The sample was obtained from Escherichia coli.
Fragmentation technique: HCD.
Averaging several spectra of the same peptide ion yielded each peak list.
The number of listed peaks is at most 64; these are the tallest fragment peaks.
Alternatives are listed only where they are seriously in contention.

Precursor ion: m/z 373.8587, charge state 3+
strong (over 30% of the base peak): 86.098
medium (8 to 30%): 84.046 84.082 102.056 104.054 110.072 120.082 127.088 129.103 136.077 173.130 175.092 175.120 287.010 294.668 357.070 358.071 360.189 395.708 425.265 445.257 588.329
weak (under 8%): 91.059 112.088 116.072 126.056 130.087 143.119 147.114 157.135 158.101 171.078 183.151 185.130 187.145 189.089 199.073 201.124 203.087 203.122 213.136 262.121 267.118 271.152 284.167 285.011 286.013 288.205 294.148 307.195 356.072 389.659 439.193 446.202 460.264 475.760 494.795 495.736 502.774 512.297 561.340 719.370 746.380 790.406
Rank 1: ESIAMYHLR
Match confidence: 0.99
Chemical formula: C49H78N14O14S; Backbone bonds with an ion: 6 of 8; Taxon: Escherichia coli; Order taken from the database: E1-I3
Annotation: 86.098: L/I immonium | 588.329: y4 | 395.708: y6++ | 104.054: M immonium | 425.265: y3 | 175.120: y1 | 175.092: int. AM-CO | 294.668: y4++ | 173.130: int. SI-CO | 110.072: H immonium | 136.077: Y immonium | 360.189: y5++ | 84.046: E-H2O immonium | 102.056: a1 | 213.136: y3++ | 157.135: int. IA-CO | 719.370: y5 | 288.205: y2 | 790.406: y6 | 203.087: int. AM | 201.124: int. SI | 199.073: b2-H2O | 185.130: int. IA | 112.088: R-NH3 immonium | 189.089: a2